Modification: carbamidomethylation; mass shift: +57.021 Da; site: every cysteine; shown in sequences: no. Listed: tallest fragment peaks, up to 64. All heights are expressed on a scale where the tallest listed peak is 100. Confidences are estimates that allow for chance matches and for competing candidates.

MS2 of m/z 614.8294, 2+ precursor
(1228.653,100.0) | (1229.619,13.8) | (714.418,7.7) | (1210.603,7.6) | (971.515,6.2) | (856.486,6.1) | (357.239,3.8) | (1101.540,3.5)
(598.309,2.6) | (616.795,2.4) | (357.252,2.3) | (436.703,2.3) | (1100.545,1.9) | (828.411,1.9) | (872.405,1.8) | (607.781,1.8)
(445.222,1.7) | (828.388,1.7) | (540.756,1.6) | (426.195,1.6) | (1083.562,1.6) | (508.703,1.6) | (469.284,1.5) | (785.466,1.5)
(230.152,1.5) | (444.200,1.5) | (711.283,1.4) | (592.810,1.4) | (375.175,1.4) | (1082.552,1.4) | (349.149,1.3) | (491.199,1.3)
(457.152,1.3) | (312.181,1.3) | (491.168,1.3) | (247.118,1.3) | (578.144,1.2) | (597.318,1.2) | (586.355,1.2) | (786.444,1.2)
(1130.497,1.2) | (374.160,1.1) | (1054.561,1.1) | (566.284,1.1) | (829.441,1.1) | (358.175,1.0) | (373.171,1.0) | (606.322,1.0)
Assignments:
357.252 → y3 +PIK
586.355 → y5 +QT
714.418 → y7 +AG
785.466 → y8 +A
856.486 → y9 +A
971.515 → y10 +D
1100.545 → y11 +E
373.171 → b3 +KED
444.200 → b4 +A
872.405 → b9
436.703 → b9^2
1082.552 → b11 +PI
426.195 → b4-18
230.152 → a2
606.322 → prec-17^2
1228.653 → prec
1083.562 → b11 iso1
Interpretation: KEDAAAGQTPIK [0.99]
Theoretical neutral mass: 1227.6459 Da; Precursor error: -1.4 ppm; Explained intensity: 67%; Bond coverage: 8 of 11; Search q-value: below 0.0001; From protein: ABC transporter substrate-binding protein (CCNA_02716, A0A0H3CCW7); Order not shown by the fragments: A6-G7, Q8-T9, P10-I11

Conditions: The specimen is from Caulobacter vibrioides NA1000. The sample: strain: NA1000; medium: PYE. The digestion used trypsin. Instrument of acquisition: timsTOF Pro.